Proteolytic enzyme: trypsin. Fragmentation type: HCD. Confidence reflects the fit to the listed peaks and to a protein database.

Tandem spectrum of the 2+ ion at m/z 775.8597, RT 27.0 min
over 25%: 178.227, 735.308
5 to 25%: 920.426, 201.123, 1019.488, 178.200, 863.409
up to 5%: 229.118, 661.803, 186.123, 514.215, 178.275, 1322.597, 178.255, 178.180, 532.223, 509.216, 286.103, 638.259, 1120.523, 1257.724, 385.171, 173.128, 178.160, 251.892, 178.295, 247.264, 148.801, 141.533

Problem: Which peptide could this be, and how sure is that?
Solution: DLSDTVGKPESC[Carbamidomethyl]SR (confidence 0.99)

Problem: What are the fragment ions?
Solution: 509.216 y4 | 638.259 y5 | 735.308 y6 | 863.409 y7 | 920.426 y8 | 1019.488 y9 | 1120.523 y10 | 1322.597 y12 | 661.803 y12^2 | 229.118 b2 | 532.223 b5 | 514.215 b5-H2O | 201.123 a2 | 186.123 internal GK

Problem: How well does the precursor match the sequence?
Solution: Computed m/z 775.8594, giving +0.4 ppm error.

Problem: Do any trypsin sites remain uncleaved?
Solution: No missed sites.